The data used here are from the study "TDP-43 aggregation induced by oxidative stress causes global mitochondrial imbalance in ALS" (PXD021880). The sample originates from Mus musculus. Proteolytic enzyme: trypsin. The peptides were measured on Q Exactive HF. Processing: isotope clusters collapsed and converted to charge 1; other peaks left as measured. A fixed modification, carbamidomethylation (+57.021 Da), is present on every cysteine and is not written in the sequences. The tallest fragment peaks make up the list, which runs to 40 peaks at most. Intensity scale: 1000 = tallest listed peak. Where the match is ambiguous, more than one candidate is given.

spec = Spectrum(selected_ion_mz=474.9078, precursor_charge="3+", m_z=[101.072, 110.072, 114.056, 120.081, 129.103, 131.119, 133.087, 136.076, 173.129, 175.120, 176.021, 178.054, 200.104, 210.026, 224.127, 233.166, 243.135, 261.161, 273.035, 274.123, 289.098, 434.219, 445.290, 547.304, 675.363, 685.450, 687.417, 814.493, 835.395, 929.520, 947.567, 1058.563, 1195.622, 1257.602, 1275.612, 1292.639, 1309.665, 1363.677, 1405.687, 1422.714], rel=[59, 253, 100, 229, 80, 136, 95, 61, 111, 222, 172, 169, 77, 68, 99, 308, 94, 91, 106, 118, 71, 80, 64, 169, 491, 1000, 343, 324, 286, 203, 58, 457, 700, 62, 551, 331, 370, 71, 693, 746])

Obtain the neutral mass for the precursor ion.
Multiplying (m/z − 1.00728) by 3 gives a neutral mass of 1421.702 Da.

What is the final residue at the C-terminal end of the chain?
Arginine [R].

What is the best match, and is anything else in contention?
(ac)-ANHEDEIRQLR - confident

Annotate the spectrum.
imm Q at 101.072, imm H at 110.072, b(1) at 114.056, y(1) at 175.120, a(2) at 200.104, int(EI) at 243.135, y(5) at 685.450, y(6) at 814.493, y(7) at 929.520, y(8) at 1058.563, y(9) at 1195.622, y(10)-NH3 at 1292.639, y(10) at 1309.665, precursor at 1422.714